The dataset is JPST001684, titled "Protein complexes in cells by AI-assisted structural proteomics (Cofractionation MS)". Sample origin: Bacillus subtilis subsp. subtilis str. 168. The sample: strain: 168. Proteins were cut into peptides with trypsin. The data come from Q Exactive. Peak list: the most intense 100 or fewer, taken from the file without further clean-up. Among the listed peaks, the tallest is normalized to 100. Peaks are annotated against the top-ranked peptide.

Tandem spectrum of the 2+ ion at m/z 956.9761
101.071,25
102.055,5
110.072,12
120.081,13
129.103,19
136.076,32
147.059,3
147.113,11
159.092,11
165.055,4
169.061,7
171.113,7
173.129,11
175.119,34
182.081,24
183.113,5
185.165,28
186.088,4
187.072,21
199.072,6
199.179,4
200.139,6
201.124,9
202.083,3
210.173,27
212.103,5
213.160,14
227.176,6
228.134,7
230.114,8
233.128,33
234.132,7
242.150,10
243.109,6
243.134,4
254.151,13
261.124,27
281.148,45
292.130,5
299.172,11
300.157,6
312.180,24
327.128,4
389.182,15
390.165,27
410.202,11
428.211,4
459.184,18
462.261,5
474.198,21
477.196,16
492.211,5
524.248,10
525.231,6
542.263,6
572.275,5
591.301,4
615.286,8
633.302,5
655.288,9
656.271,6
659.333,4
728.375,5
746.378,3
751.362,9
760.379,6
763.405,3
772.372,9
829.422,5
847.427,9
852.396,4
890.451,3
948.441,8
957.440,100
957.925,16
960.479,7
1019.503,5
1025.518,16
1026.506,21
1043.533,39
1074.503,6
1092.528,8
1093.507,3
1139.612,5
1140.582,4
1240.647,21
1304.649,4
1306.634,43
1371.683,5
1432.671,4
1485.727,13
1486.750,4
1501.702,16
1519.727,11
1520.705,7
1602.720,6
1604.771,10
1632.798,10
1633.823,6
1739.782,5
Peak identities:
* 182.081 = y1
* 281.148 = y2
* 1026.506 = y8
* 1139.612 = y9
* 1240.647 = y10
* 1371.683 = y11
* 1485.727 = y12
* 187.072 = b2
* 300.157 = b3
* 428.211 = b4
* 542.263 = b5
* 1043.533 = b9
* 1140.582 = b10
* 1432.671 = b12
* 1519.727 = b13
* 760.379 = b13++
* 1632.798 = b14
* 852.396 = y7-H2O
* 169.061 = b2-H2O
* 410.202 = b4-H2O
* 524.248 = b5-H2O
* 525.231 = b5-NH3
* 655.288 = b6-H2O
* 656.271 = b6-NH3
* 1025.518 = b9-H2O
* 1501.702 = b13-H2O
* 751.362 = b13-H2O++
* 102.055 = a1
* 299.172 = int(GLQ)
* 390.165 = int(PYE)
* 477.196 = int(PYES)
* 101.071 = imm. Q
* 136.076 = imm. Y
Call: EGLQNMTLRPYESIVY, 99%
Modified residues: none | Molecular formula: C85H133N21O27S | Calculated mass: 1911.9400 Da | Precursor mass error: -1.3 ppm | Cleavages seen: 13 of 15 | Peptide ends: one end was not made by the enzyme | Stretches of unproven order: E1-G2, Y11-E12